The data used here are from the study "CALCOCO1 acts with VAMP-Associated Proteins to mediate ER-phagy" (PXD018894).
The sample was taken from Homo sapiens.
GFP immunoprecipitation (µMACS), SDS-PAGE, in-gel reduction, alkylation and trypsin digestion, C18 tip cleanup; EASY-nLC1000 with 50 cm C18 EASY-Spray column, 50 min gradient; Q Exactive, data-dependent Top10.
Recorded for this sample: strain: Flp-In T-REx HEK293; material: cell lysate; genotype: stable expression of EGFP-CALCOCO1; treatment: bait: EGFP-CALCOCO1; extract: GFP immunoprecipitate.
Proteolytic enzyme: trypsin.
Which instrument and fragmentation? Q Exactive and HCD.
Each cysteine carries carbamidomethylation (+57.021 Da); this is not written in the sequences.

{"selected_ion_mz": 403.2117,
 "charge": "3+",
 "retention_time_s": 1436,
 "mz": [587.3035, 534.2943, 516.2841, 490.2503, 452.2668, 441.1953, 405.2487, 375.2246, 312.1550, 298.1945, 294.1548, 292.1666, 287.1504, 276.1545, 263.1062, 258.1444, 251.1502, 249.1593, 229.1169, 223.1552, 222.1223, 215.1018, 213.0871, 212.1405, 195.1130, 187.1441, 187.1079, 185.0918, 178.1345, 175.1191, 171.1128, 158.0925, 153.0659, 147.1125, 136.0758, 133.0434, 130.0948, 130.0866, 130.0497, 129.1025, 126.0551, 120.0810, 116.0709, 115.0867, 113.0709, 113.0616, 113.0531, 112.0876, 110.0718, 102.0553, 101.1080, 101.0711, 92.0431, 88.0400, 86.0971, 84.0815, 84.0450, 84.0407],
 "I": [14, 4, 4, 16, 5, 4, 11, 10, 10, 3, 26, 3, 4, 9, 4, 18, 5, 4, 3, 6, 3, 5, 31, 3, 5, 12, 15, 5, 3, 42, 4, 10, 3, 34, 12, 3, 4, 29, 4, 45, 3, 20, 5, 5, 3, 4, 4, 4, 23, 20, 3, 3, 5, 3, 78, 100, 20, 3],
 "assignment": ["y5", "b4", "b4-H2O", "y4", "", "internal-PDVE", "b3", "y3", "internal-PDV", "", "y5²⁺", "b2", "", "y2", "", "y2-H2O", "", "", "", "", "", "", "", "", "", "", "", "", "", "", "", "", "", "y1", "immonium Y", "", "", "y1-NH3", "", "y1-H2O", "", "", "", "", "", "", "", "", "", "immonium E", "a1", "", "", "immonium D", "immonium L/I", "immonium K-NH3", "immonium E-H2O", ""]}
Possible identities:
1) KYIESPDVEK (almost certain, 99%)
Calculated mass: 1206.6132 Da
Mass error: +0.0 ppm
Intensity explained: 64%
Cleavages seen: 8 of 9
Protein match: Transcription initiation factor TFIID subunit 7 (TAF7, Q15545)
Measured neutral mass: 1206.613 Da